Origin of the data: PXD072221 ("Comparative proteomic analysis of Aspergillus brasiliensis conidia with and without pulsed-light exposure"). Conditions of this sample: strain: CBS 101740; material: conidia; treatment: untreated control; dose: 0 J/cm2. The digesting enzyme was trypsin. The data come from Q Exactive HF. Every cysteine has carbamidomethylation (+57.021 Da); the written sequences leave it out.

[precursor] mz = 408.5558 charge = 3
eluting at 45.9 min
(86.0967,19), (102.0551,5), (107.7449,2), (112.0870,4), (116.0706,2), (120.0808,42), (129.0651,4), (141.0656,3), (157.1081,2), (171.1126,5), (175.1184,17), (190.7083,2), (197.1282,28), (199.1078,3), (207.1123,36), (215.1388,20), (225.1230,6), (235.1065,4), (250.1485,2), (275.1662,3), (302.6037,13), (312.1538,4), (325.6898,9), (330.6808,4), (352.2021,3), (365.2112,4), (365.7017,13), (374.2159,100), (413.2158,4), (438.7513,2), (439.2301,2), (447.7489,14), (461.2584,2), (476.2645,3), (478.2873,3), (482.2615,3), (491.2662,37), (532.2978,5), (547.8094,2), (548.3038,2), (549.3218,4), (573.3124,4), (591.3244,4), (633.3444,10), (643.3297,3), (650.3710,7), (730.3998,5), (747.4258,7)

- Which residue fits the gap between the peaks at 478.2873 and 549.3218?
  The gap is 71.0345, which matches alanine (A), residue mass 71.0371.

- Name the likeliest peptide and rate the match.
  ELSFPTAFRR - 99%

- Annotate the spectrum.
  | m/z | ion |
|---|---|
| 86.0967 | Imm-L/I |
| 102.0551 | a1 |
| 112.0870 | Imm-R-NH3 |
| 120.0808 | Imm-F |
| 157.1081 | y1-H2O |
| 171.1126 | internal PT-CO |
| 175.1184 | y1 |
| 199.1078 | internal PT |
| 207.1123 | internal SF-CO |
| 215.1388 | a2 |
| 225.1230 | b2-H2O |
| 235.1065 | internal SF |
| 275.1662 | y4++ |
| 312.1538 | b3-H2O |
| 325.6898 | y5++ |
| 365.2112 | y6-H2O++ |
| 365.7017 | y6-NH3++ |
| 374.2159 | y6++ |
| 447.7489 | y7++ |
| 461.2584 | y3-NH3 |
| 478.2873 | y3 |
| 482.2615 | y8-H2O++ |
| 491.2662 | y8++ |
| 532.2978 | y4-NH3 |
| 547.8094 | y9++ |
| 549.3218 | y4 |
| 573.3124 | internal PTAFR |
| 633.3444 | y5-NH3 |
| 650.3710 | y5 |
| 730.3998 | y6-NH3 |
| 747.4258 | y6 |

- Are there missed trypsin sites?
  No cut occurred after R9, so the count is 1.

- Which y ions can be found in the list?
  y1, y3, y4, y5, y6, y7, y8 and y9.